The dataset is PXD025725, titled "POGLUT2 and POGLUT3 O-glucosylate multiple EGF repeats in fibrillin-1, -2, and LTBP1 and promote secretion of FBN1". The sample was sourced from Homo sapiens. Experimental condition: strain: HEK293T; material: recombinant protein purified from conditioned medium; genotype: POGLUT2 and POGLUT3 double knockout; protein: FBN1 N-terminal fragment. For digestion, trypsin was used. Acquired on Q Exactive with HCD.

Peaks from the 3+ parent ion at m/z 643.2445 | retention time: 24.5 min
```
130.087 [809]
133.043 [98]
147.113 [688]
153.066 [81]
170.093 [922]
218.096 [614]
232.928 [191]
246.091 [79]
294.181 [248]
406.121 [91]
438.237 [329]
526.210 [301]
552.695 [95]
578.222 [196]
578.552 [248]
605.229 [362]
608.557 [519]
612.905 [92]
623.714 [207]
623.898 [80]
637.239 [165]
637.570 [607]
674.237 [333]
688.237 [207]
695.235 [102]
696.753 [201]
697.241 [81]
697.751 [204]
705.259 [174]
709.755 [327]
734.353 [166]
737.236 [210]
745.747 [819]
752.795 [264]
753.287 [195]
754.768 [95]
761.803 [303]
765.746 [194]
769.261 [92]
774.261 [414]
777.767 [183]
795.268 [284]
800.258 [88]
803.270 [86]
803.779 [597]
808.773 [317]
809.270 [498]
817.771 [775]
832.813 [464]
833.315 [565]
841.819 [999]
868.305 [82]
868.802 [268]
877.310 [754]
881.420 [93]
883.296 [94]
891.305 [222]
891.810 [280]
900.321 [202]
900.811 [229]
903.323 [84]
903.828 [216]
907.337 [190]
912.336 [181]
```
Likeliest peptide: NMC(cam)LNGMC(cam)INEDGSFK plus a calcium ion in place of two protons (+37.947 Da), site not determined
Reliability: 0.40
Precursor neutral mass: 1926.712 Da
Matched peaks: 130.087 y_1-NH3, 133.043 imm. C(cam), 147.113 y_1, 218.096 a_2, 246.091 b_2, 294.181 y_2, 406.121 b_3, 438.237 y_4, 605.229 y_15 3+, 637.239 precursor-H2O 3+, 637.570 precursor-NH3 3+, 696.753 y_12-NH3 2+, 705.259 y_12 2+, 752.795 y_13-H2O 2+, 753.287 y_13-NH3 2+, 761.803 y_13 2+, 832.813 y_14-H2O 2+, 833.315 y_14-NH3 2+, 841.819 y_14 2+, 907.337 y_15 2+